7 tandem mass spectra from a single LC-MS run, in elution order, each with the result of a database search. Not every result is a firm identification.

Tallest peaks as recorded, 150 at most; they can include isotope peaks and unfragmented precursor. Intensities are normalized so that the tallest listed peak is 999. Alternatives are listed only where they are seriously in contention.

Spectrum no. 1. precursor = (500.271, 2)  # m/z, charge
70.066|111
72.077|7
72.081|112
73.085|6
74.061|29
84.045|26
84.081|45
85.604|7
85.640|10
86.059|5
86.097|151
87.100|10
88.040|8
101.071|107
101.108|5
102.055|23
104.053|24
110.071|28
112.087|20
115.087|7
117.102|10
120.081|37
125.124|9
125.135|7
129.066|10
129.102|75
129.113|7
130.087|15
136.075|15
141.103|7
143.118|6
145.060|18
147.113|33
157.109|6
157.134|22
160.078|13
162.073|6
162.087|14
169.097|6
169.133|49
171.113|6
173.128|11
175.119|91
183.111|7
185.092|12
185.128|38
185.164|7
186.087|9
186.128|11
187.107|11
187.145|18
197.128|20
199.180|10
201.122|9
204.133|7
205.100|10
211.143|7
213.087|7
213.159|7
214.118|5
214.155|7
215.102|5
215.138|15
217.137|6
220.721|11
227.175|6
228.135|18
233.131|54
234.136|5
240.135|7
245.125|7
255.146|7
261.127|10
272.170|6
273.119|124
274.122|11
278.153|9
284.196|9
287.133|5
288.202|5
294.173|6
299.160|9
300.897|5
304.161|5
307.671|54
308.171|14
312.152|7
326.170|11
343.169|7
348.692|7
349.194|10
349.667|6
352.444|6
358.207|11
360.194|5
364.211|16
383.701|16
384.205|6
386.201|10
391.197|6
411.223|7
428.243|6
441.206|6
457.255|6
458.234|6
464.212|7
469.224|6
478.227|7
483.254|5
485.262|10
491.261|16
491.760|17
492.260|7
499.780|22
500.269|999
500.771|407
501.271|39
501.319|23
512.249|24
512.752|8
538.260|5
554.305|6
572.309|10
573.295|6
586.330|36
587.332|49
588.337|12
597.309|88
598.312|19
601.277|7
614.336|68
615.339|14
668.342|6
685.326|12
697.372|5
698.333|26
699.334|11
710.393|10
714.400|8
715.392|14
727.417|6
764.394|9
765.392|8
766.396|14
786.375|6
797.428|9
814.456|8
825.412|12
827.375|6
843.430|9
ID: SGQIPGRER
Confidence in the match: 0.95
Share of listed intensity explained: 63%
Peptide ends: one end was not made by the enzyme
Identified fragments: 70.066 [imm P] | 84.045 [imm E-H2O] | 86.097 [imm L/I] | 87.100 [imm L/I isotope] | 101.071 [imm Q] | 102.055 [imm E] | 112.087 [imm R-NH3] | 129.113 [imm R] | 145.060 [b2] | 157.109 [y1-H2O] | 175.119 [y1] | 245.125 [a3] | 273.119 [b3] | 274.122 [b3 isotope] | 287.133 [y2-NH3] | 299.160 [y5-NH3 2+] | 304.161 [y2] | 307.671 [y5 2+] | 308.171 [y5 2+ isotope] | 343.169 [internal GRE] | 348.692 [b7 2+] | 358.207 [a4] | 364.211 [y6 2+] | 386.201 [b4] | 428.243 [y7 2+] | 483.254 [b5] | 491.261 [precursor-H2O 2+] | 491.760 [precursor-NH3 2+] | 492.260 [precursor-NH3 2+ isotope] | 500.269 [precursor 2+] | 500.771 [precursor 2+ isotope] | 501.271 [precursor 2+ 2nd isotope] | 597.309 [y5-NH3] | 598.312 [y5-NH3 isotope] | 614.336 [y5] | 615.339 [y5 isotope] | 710.393 [y6-NH3] | 727.417 [y6] | 797.428 [a8] | 825.412 [b8]

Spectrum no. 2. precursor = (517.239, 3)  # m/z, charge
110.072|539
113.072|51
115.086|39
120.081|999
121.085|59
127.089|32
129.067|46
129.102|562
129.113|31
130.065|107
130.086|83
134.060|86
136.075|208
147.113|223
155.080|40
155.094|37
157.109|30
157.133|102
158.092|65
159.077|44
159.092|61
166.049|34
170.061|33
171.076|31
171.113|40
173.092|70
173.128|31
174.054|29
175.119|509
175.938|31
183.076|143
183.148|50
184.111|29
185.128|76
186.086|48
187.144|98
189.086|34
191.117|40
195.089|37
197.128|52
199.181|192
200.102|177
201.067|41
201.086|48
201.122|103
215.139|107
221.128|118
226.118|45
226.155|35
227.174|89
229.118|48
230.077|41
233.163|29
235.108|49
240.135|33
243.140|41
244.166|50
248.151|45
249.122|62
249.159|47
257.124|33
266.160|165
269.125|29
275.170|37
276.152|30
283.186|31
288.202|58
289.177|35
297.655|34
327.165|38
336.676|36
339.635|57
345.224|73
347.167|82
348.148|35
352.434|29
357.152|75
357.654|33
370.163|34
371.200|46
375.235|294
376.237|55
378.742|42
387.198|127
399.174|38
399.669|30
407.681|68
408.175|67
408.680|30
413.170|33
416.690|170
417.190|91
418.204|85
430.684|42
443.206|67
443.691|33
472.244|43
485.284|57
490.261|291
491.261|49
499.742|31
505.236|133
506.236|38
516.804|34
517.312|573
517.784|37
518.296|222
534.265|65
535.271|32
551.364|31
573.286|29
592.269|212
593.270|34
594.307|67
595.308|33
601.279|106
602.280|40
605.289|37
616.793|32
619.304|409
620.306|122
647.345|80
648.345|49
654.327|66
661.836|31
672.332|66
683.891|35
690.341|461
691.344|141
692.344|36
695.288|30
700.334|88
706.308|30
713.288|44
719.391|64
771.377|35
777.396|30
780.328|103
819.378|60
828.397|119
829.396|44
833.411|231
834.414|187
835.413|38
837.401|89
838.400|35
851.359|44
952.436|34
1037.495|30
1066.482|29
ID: HKW[Dioxidation]NDFAEDSLR
Confidence in the match: 0.85
Share of listed intensity explained: 39%
Identified fragments: 110.072 [imm H] | 120.081 [imm F] | 121.085 [imm F isotope] | 129.113 [imm R] | 157.109 [y1-H2O] | 158.092 [y1-NH3] | 159.092 [imm W] | 173.092 [internal AE-CO] | 173.128 [internal SL-CO] | 175.119 [y1] | 183.076 [internal AE-H2O] | 201.086 [internal AE] | 201.122 [internal SL] | 230.077 [internal ND] | 248.151 [b2-H2O] | 266.160 [b2] | 288.202 [y2] | 348.148 [b5-H2O 2+] | 357.152 [b5 2+] | 357.654 [b5 2+ isotope] | 375.235 [y3] | 376.237 [y3 isotope] | 430.684 [b6 2+] | 490.261 [y4] | 491.261 [y4 isotope] | 619.304 [y5] | 620.306 [y5 isotope] | 672.332 [y6-H2O] | 690.341 [y6] | 691.344 [y6 isotope] | 692.344 [y6 2nd isotope] | 695.288 [b5-H2O] | 837.401 [y7] | 838.400 [y7 isotope] | 952.436 [y8] | 1066.482 [y9]

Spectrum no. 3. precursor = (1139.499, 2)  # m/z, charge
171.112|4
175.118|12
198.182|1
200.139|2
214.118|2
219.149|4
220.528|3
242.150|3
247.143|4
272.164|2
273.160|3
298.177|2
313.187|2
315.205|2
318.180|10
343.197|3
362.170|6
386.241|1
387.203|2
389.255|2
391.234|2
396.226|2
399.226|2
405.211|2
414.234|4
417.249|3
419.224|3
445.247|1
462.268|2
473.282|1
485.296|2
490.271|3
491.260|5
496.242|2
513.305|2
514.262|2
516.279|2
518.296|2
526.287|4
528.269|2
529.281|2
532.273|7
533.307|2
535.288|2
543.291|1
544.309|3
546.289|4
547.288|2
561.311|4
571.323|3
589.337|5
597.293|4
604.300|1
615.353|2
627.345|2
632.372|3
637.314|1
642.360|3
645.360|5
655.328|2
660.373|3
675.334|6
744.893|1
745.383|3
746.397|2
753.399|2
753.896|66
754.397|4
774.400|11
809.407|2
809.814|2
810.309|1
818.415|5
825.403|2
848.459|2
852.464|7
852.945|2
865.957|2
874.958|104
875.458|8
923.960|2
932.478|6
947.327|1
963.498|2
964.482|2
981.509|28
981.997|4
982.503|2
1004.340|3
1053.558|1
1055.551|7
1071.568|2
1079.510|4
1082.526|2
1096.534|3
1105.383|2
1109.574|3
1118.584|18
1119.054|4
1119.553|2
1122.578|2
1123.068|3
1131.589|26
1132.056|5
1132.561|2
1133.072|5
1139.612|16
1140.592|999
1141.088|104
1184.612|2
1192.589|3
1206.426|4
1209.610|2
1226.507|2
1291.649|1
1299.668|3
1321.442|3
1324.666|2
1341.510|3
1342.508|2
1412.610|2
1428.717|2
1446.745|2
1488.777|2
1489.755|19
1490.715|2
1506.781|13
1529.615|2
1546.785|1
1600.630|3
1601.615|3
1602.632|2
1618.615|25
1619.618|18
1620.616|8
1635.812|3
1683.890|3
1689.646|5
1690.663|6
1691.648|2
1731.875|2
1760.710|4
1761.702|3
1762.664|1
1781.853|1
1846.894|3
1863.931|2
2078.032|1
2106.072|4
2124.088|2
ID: VFTGLAAPSLDTTGCCNHVD[Dehydrated]GM[Oxidation]A
Confidence in the match: 0.20
Lower-ranked matches: VFTGLAAPSLDT[Dehydrated]TGCCNHVDGM[Oxidation]A 0.05; VFTGLAAPSLDTT[Dehydrated]GCCNHVDGM[Oxidation]A 0.05
These differ only in where the modification sits.
Identified fragments, taking the likeliest candidate: 219.149 [a2] | 247.143 [b2] | 387.203 [b4-H2O] | 405.211 [b4] | 518.296 [b5] | 571.323 [b6-H2O] | 589.337 [b6] | 632.372 [a7] | 642.360 [b7-H2O] | 660.373 [b7] | 809.814 [y16 2+] | 810.309 [y16 2+ isotope] | 947.327 [y9] | 1004.340 [y10] | 1105.383 [y11] | 1206.426 [y12] | 1321.442 [y13] | 1600.630 [y16-H2O] | 1618.615 [y16] | 1619.618 [y16 isotope] | 1620.616 [y16 2nd isotope] | 1689.646 [y17] | 1690.663 [y17 isotope] | 1760.710 [y18] | 1761.702 [y18 isotope]

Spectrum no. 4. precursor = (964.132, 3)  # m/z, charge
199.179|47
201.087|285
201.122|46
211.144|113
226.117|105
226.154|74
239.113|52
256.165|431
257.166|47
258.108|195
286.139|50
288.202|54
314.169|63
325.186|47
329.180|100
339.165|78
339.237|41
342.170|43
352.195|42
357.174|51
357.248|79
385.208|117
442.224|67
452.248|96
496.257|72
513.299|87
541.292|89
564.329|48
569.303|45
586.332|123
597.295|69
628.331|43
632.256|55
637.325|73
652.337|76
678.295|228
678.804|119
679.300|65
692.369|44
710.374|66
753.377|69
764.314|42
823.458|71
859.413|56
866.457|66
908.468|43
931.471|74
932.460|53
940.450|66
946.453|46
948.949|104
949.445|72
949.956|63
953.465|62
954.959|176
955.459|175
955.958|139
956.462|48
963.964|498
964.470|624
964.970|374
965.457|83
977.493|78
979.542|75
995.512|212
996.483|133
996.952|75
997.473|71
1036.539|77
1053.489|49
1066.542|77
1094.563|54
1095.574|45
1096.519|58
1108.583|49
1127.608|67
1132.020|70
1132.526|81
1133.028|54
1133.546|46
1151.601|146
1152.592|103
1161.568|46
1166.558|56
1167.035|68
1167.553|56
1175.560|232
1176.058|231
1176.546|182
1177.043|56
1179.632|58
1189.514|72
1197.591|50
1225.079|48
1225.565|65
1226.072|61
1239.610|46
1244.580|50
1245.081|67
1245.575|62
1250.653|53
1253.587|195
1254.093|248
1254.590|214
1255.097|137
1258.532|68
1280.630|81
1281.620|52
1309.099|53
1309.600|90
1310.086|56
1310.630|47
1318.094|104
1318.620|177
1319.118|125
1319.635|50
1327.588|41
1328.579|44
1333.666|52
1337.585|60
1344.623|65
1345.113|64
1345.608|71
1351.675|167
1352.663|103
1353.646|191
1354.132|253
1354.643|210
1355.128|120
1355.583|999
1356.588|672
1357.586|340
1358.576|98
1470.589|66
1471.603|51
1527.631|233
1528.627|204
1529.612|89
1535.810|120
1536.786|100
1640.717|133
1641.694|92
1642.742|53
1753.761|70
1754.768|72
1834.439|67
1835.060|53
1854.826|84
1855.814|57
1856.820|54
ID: ALAEGVSASLHTLLGDPCPM[Oxidation]LE[Dehydrated]SPGAPCR
Confidence in the match: 0.40
Lower-ranked matches: ALAEGVSASLHTLLGDPCPM[Oxidation]LES[Dehydrated]PGAPCR 0.30
These differ only in where the modification sits.
Identified fragments, taking the likeliest candidate: 201.087 [internal AE] | 201.122 [internal SL] | 226.117 [internal PGA] | 239.113 [internal HT] | 256.165 [b3] | 257.166 [b3 isotope] | 258.108 [internal AEG] | 286.139 [internal EGV] | 314.169 [internal LAE] | 352.195 [internal LHT] | 357.174 [internal AEGV] | 385.208 [b4] | 442.224 [b5] | 513.299 [a6] | 541.292 [b6] | 569.303 [b12 2+] | 628.331 [b7] | 678.295 [y13 2+] | 764.314 [y15 2+] | 859.413 [b18-H2O 2+] | 940.450 [y28 3+] | 1036.539 [b11] | 1096.519 [y21 2+] | 1132.020 [y22 2+] | 1132.526 [y22 2+ isotope] | 1133.028 [y22 2+ 2nd isotope] | 1166.558 [y23-H2O 2+] | 1167.035 [y23-NH3 2+] | 1175.560 [y23 2+] | 1176.058 [y23 2+ isotope] | 1225.079 [y24 2+] | 1244.580 [y25-H2O 2+] | 1245.081 [y25-H2O 2+ isotope] | 1245.575 [y25-H2O 2+ 2nd isotope] | 1250.653 [b13] | 1253.587 [y25 2+] | 1254.093 [y25 2+ isotope] | 1254.590 [y25 2+ 2nd isotope] | 1255.097 [y25 2+ 3rd isotope] | 1258.532 [y12] | 1309.099 [y26-H2O 2+] | 1309.600 [y26-H2O 2+ isotope] | 1318.094 [y26 2+] | 1337.585 [y13-H2O] | 1344.623 [y27-H2O 2+] | 1353.646 [y27 2+] | 1355.583 [y13] | 1356.588 [y13 isotope] | 1357.586 [y13 2nd isotope] | 1470.589 [y14] | 1471.603 [y14 isotope] | 1527.631 [y15] | 1528.627 [y15 isotope] | 1535.810 [b16] | 1640.717 [y16] | 1854.826 [y18] | 1855.814 [y18 isotope] | 1856.820 [y18 2nd isotope]

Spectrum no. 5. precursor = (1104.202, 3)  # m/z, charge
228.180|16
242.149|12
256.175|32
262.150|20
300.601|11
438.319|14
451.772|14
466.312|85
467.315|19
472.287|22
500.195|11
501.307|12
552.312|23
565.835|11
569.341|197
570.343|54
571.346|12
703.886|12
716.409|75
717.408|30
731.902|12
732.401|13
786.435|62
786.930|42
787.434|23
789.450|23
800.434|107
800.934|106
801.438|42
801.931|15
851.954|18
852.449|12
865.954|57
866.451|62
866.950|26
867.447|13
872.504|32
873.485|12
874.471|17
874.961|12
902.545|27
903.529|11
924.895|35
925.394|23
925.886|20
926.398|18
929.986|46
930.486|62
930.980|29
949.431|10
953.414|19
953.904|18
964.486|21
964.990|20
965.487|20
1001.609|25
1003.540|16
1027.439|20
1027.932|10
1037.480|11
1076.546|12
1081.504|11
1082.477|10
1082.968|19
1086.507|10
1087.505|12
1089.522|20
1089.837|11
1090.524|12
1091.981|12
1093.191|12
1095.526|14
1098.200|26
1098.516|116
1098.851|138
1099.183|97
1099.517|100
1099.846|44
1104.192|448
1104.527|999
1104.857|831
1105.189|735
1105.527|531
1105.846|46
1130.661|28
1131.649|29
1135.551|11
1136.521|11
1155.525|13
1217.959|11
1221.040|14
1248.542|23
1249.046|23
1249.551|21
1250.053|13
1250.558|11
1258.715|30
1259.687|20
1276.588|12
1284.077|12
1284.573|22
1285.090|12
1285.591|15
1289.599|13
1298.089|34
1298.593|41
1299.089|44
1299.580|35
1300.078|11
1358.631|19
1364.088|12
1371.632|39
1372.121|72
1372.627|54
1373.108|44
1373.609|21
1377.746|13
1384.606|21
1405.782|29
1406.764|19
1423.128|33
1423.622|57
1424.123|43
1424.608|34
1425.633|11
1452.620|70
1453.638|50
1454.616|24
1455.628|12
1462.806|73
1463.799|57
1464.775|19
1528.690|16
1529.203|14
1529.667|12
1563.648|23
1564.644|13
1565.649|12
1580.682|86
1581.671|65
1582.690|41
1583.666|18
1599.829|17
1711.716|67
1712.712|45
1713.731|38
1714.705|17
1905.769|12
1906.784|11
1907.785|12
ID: no peptide assigned

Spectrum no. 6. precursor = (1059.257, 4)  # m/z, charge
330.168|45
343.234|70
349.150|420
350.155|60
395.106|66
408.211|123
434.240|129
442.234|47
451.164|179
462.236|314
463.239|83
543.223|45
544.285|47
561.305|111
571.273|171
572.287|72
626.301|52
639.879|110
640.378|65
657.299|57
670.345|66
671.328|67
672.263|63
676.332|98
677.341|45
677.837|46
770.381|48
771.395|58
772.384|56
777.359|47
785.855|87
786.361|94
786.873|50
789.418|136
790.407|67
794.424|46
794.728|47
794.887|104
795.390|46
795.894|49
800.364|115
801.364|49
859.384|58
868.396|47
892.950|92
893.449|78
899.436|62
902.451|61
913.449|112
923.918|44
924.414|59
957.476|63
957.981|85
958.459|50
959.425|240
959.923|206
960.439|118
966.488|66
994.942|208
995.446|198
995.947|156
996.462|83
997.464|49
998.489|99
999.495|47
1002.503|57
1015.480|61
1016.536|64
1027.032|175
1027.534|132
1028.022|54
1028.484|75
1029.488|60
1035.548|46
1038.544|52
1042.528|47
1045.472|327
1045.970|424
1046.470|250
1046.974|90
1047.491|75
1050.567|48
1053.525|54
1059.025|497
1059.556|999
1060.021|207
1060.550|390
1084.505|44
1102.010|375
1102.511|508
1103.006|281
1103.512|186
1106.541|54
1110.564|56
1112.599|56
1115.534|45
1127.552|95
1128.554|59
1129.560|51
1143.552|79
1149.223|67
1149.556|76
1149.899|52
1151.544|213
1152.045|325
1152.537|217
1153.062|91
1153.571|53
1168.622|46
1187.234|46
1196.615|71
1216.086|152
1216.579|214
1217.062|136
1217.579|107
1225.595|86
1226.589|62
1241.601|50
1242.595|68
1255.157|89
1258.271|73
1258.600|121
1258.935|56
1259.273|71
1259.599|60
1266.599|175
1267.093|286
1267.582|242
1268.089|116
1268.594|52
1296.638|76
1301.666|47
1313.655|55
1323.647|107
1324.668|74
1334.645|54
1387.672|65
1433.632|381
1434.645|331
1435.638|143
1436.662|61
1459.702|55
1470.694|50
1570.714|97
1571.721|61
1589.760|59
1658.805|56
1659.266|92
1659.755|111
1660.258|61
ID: SFNIVDIKPAN[Deamidated]MEELTEVITAAEFHPNSCNTFVYSSSK
Confidence in the match: 0.70
Lower-ranked matches: SFNIVDIKPANMEELTEVITAAEFHPNSCNTFVYSSSK via the M+1 peak 0.20
A deamidated peptide is hard to tell from a heavier isotope of the unmodified one.
Identified fragments, taking the likeliest candidate: 330.168 [internal TEV] | 349.150 [b3] | 350.155 [b3 isotope] | 408.211 [y4] | 434.240 [a4] | 442.234 [internal NIVD] | 462.236 [b4] | 463.239 [b4 isotope] | 544.285 [b5-NH3] | 561.305 [b5] | 571.273 [y5] | 670.345 [y6] | 676.332 [b6] | 677.341 [b6 isotope] | 771.395 [b7-H2O] | 772.384 [b7-NH3] | 785.855 [y14 2+] | 786.361 [b14-H2O 2+] | 786.873 [b14-NH3 2+] | 789.418 [b7] | 859.384 [y15 2+] | 902.451 [b16 2+] | 923.918 [y16 2+] | 924.414 [y16 2+ isotope] | 957.981 [b17-H2O 2+] | 958.459 [b17-NH3 2+] | 959.425 [y17 2+] | 959.923 [y17 2+ isotope] | 994.942 [y18 2+] | 995.446 [y18 2+ isotope] | 995.947 [y18 2+ 2nd isotope] | 1015.480 [y9-NH3] | 1045.472 [y19 2+] | 1045.970 [y19 2+ isotope] | 1046.470 [y19 2+ 2nd isotope] | 1046.974 [y19 2+ 3rd isotope] | 1102.010 [y20 2+] | 1102.511 [y20 2+ isotope] | 1103.006 [y20 2+ 2nd isotope] | 1103.512 [y20 2+ 3rd isotope] | 1149.223 [y31 3+] | 1149.556 [y31 3+ isotope] | 1149.899 [y31 3+ 2nd isotope] | 1151.544 [y21 2+] | 1152.045 [y21 2+ isotope] | 1152.537 [y21 2+ 2nd isotope] | 1216.086 [y22 2+] | 1216.579 [y22 2+ isotope] | 1258.271 [y34 3+] | 1258.600 [y34 3+ isotope] | 1258.935 [y34 3+ 2nd isotope] | 1259.273 [y34 3+ 3rd isotope] | 1266.599 [y23 2+] | 1267.093 [y23 2+ isotope] | 1313.655 [b12-H2O] | 1323.647 [b24-H2O 2+] | 1387.672 [y25 2+] | 1433.632 [y13] | 1434.645 [y13 isotope] | 1435.638 [y13 2nd isotope] | 1570.714 [y14] | 1571.721 [y14 isotope] | 1589.760 [b14] | 1658.805 [b30 2+] | 1659.266 [y30 2+] | 1659.755 [y30 2+ isotope] | 1660.258 [y30 2+ 2nd isotope]

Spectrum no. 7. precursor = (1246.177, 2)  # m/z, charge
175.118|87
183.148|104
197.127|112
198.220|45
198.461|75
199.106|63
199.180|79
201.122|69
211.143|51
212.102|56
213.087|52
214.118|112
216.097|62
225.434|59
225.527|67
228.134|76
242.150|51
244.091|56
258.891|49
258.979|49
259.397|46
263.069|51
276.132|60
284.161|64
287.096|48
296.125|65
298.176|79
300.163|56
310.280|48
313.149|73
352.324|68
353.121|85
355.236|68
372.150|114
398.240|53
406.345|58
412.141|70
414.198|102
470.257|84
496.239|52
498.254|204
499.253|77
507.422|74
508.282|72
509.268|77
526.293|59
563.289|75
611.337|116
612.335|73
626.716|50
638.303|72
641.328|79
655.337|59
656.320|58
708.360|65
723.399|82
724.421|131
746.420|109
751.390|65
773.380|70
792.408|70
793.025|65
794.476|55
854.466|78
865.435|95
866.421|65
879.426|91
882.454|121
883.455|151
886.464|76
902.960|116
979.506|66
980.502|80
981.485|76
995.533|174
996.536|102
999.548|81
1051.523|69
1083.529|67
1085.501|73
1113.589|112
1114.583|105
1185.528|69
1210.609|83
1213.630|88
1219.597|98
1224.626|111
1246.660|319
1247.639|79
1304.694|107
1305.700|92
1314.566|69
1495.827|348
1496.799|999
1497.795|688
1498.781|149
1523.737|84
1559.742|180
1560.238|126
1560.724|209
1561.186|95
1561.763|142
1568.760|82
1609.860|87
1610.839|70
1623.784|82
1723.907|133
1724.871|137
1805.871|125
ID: LLQDQGLNIPSVVN[Deamidated]FQIISTYK
Confidence in the match: 0.60
Lower-ranked matches: LLQDQGLN[Deamidated]IPSVVNFQIISTYK 0.10
These differ only in where the modification sits.
Identified fragments, taking the likeliest candidate: 199.180 [a2] | 284.161 [internal PSV] | 298.176 [internal IPS] | 355.236 [b3] | 372.150 [internal QDQ] | 398.240 [internal GLNI] | 414.198 [internal DQGL] | 470.257 [b4] | 498.254 [y4] | 499.253 [y4 isotope] | 611.337 [y5] | 612.335 [y5 isotope] | 638.303 [b6-NH3] | 655.337 [b6] | 724.421 [y6] | 751.390 [b7-NH3] | 854.466 [a8] | 865.435 [b8-NH3] | 882.454 [b8] | 995.533 [b9] | 996.536 [b9 isotope] | 999.548 [y8] | 1213.630 [y10] | 1496.799 [y13] | 1497.795 [y13 isotope] | 1609.860 [y14] | 1723.907 [y15]

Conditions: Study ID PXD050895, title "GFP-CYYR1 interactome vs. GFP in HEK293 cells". The sample was sourced from Homo sapiens. Experimental condition: strain: HEK293; material: cell lysate; extract: GFP-Trap affinity pull-down. Proteins were proteolysed with trypsin. These are HCD spectra acquired on Q Exactive HF-X.